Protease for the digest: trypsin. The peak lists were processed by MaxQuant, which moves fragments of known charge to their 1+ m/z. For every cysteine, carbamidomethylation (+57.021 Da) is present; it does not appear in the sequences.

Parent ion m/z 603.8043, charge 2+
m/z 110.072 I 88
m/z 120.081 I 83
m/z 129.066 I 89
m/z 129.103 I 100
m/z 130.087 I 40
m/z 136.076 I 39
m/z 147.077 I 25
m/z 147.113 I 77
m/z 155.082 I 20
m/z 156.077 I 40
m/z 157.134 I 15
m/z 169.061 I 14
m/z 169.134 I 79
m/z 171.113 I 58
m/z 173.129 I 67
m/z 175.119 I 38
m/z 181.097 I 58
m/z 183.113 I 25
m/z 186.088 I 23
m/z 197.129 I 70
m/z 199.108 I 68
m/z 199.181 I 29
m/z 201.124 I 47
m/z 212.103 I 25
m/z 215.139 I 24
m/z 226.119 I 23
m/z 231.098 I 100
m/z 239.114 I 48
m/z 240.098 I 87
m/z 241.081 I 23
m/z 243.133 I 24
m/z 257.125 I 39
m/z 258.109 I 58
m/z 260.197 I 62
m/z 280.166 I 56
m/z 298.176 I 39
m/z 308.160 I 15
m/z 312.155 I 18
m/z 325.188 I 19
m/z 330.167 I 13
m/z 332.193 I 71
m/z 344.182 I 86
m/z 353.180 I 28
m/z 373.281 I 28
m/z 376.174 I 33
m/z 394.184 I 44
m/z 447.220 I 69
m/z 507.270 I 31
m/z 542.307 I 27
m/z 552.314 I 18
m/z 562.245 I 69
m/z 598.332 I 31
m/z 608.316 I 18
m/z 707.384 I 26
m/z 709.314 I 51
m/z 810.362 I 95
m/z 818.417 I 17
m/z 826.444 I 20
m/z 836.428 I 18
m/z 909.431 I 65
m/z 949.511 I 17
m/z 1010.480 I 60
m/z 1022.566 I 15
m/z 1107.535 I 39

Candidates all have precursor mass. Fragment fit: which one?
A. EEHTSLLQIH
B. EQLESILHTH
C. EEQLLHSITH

It is B, EQLESILHTH. Match counts for b and y ions: 1 for A, 8 for B and 3 for C.

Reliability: 0.90
Ion assignments: 110.072 immonium H; 156.077 y1; 239.114 y2-18; 240.098 b2-18; 241.081 b2-17; 257.125 y2; 258.109 b2; 312.155 int LES-18; 330.167 int LES; 353.180 b3-18; 376.174 y3-18; 394.184 y3; 507.270 y4; 707.384 y6; 818.417 y7-18; 836.428 y7; 949.511 y8